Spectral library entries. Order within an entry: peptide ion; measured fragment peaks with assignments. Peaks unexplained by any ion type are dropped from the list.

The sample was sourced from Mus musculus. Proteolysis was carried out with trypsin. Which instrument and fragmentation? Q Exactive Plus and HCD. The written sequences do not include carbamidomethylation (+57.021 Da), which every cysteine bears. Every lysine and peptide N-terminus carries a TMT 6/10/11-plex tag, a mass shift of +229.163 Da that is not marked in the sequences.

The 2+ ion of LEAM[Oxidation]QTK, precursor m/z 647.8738
230.169 <40.5> intact tag
315.258 <7.2> a1
343.253 <9.8> b1
376.274 <9.8> y1
444.300 <5.2> a2
460.295 <1.1> y2-NH3
472.295 <10.9> b2
477.322 <6.6> y2
515.339 <1.4> a3
543.332 <6.7> b3
587.369 <1.5> y3-H2O
588.351 <1.4> y3-NH3
605.380 <4.0> y3
615.874 <100.0> precursor-CH4SO²⁺
626.369 <3.9> b4-CH4SO
638.865 <1.2> precursor-H2O²⁺
688.416 <4.8> y4-CH4SO
754.426 <3.4> b5-CH4SO
759.454 <5.4> y5-CH4SO
855.471 <1.3> b6-CH4SO
888.495 <4.7> y6-CH4SO
P(correct): 99%

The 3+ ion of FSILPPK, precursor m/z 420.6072
120.081 <5.3> imm. F
230.169 <51.9> intact tag
237.167 <22.2> y2²⁺
285.693 <37.5> y3²⁺
349.242 <5.1> a1
376.274 <55.1> y1
377.238 <21.9> b1
436.274 <11.9> a2
446.259 <11.9> b2-H2O
464.269 <75.3> b2
473.327 <100.0> y2
549.358 <25.1> a3
559.342 <10.0> b3-H2O
570.379 <17.1> y3
577.352 <45.6> b3
662.440 <3.3> a4
690.436 <14.7> b4
P(correct): 98%

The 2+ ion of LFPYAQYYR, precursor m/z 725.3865
101.071 <4.8> imm. Q
112.087 <1.7> imm. R-NH3
120.080 <11.7> imm. F
136.075 <50.9> imm. Y
158.092 <13.2> y1-NH3
175.118 <31.4> y1
200.102 <6.1> internal AQ
230.169 <100.0> intact tag
233.127 <12.0> internal PY-CO
235.107 <1.6> internal YA
245.127 <3.3> internal FP
261.122 <8.4> internal PY
315.258 <36.7> a1
321.154 <11.7> y2-NH3
332.158 <9.6> internal PYA
338.181 <4.8> y2
343.252 <59.0> b1
363.165 <4.9> internal YAQ
408.189 <2.8> internal FPY
460.216 <11.4> internal PYAQ
462.325 <11.6> a2
479.226 <1.8> internal FPYA
484.216 <5.3> y3-NH3
490.320 <40.0> b2
501.244 <3.2> y3
587.372 <3.2> b3
700.334 <7.1> y5
722.439 <5.0> a4
750.435 <14.4> b4
793.475 <3.6> a5
821.470 <10.0> b5
863.400 <4.3> y6
921.530 <3.8> a6
943.419 <1.8> y7-NH3
949.528 <7.7> b6
960.452 <32.5> y7
1107.519 <23.8> y8
1112.581 <1.7> b7
P(correct): 99%

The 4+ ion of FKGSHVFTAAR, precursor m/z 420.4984
110.071 <100.0> imm. H
112.087 <5.0> imm. R-NH3
120.081 <43.5> imm. F
158.092 <19.6> y1-NH3
173.091 <7.2> internal TA
175.118 <43.3> y1
221.128 <3.8> internal FT-CO
229.129 <17.1> y2-NH3
230.169 <30.9> intact tag
231.112 <11.1> internal FT-H2O
244.128 <4.4> internal TAA
246.155 <6.2> y2
249.123 <4.4> internal FT
300.165 <7.9> y3-NH3
317.192 <15.5> y3
339.206 <6.0> b5³⁺
367.751 <5.3> b2²⁺
396.261 <22.2> b3²⁺
401.213 <4.6> y4-NH3
418.239 <45.7> y4
430.772 <18.9> b4-H2O²⁺
439.777 <91.5> b4²⁺
499.301 <5.8> b5-H2O²⁺
508.306 <72.4> b5²⁺
547.298 <6.1> y5-H2O
557.841 <4.8> b6²⁺
565.307 <61.7> y5
664.376 <9.6> y6
P(correct): 99%

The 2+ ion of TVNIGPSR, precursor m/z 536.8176
112.087 <16.4> imm. R-NH3
155.081 <10.3> internal GP
157.097 <8.4> internal PS-CO
158.092 <27.5> y1-NH3
175.118 <87.7> y1
185.092 <7.1> internal PS
230.169 <99.0> intact tag
242.113 <5.8> internal GPS
245.124 <8.8> y2-NH3
303.222 <17.0> a1
331.217 <37.0> b1
342.176 <42.2> y3-NH3
359.202 <9.1> y3
399.197 <35.9> y4-NH3
402.290 <9.1> a2
416.224 <22.1> y4
430.284 <25.5> b2
512.282 <7.0> y5-NH3
516.333 <7.8> a3
527.812 <23.0> precursor-H2O²⁺
544.327 <100.0> b3
626.323 <9.1> y6-NH3
629.417 <19.0> a4
643.350 <13.4> y6
657.410 <28.1> b4
714.432 <54.8> b5
742.416 <20.4> y7
P(correct): 99%